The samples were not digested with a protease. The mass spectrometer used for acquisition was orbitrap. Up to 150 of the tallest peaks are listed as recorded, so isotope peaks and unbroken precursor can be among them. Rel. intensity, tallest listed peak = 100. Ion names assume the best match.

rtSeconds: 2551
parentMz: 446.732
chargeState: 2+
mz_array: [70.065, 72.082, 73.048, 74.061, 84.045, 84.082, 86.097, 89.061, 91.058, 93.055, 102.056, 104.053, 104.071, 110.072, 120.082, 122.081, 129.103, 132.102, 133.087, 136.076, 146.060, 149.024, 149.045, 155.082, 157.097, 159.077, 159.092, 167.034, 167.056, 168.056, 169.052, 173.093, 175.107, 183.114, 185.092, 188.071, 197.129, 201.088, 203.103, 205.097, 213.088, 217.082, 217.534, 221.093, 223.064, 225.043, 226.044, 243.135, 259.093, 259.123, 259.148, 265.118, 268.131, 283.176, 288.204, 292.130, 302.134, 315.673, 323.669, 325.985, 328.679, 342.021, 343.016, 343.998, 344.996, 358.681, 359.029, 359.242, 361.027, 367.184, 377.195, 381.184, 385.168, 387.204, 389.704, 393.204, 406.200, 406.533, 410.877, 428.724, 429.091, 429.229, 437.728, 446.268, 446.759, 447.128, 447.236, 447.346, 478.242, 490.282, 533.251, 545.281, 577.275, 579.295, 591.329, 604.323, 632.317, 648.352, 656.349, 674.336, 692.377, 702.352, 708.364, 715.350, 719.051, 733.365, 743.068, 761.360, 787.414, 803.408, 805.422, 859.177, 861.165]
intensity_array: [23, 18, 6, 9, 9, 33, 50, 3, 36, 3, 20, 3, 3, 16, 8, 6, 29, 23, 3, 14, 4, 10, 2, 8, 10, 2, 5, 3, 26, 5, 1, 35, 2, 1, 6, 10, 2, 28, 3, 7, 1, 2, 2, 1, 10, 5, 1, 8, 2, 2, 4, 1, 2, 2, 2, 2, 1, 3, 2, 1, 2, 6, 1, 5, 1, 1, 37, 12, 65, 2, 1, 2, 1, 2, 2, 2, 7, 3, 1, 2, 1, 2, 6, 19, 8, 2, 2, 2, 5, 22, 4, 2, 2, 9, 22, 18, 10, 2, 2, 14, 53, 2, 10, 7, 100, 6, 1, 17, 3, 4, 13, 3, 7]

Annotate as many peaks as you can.
immonium T 74.061, immonium E-H2O 84.045, immonium L/I 86.097, immonium E 102.056, immonium M 104.053, y1 132.102, a2 173.093, b2 201.088, y2 288.204, b3 302.134, y3 359.242, b7 2+ 381.184, b4-H2O 385.168, precursor-H2O 2+ 437.728, y4 490.282, y5 591.329, y6 692.377, a7 733.365, b7 761.360, y7-H2O 803.408

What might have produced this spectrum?
AETTMARI
Reliability: 0.99
Lower-ranked matches: none close

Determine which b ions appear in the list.
b2, b3 and b7.

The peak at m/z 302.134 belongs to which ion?
Peak at m/z 302.134, assigned b3: the first 3 residues (AET), charge 1+.